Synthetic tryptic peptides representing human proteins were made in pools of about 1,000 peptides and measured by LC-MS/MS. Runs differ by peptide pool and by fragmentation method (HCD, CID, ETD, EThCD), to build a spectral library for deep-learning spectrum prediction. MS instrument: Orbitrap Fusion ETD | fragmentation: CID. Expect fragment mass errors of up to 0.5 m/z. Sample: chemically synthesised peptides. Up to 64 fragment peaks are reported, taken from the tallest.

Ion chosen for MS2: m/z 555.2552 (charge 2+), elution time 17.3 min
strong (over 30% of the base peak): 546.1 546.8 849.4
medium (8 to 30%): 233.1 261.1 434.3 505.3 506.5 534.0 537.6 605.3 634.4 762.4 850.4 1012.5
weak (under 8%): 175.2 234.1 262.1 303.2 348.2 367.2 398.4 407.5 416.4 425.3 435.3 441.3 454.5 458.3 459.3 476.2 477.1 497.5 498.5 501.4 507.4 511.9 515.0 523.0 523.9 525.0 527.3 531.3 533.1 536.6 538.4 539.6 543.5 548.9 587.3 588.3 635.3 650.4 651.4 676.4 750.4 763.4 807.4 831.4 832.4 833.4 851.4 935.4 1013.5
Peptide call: PYSQEAMQR
Match probability: 0.99
Modifications: none; Theoretical neutral mass: 1108.4971 Da; Cleavages seen: 8 of 8; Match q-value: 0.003; Observed mass: 1108.496 Da; Peptide ends: one end was not made by the enzyme
Peak annotations: 849.4 -> y7, 546.1 -> precursor-18(2+), 233.1 -> a2, 850.4 -> y7 iso1, 505.3 -> y4, 261.1 -> b2, 634.4 -> y5, 762.4 -> y6, 1012.5 -> y8, 434.3 -> y3, 605.3 -> b5, 348.2 -> b3, 476.2 -> b4, 458.3 -> b4-18, 763.4 -> y6 iso1, 1013.5 -> y8 iso1, 303.2 -> y2, 676.4 -> b6, 635.3 -> y5 iso1, 935.4 -> b8, 832.4 -> y7-17, 831.4 -> y7-18, 588.3 -> b5-17, 175.2 -> y1, 587.3 -> b5-18, 477.1 -> b4 iso1, 435.3 -> y3 iso1, 807.4 -> b7, 833.4 -> y7-17 iso1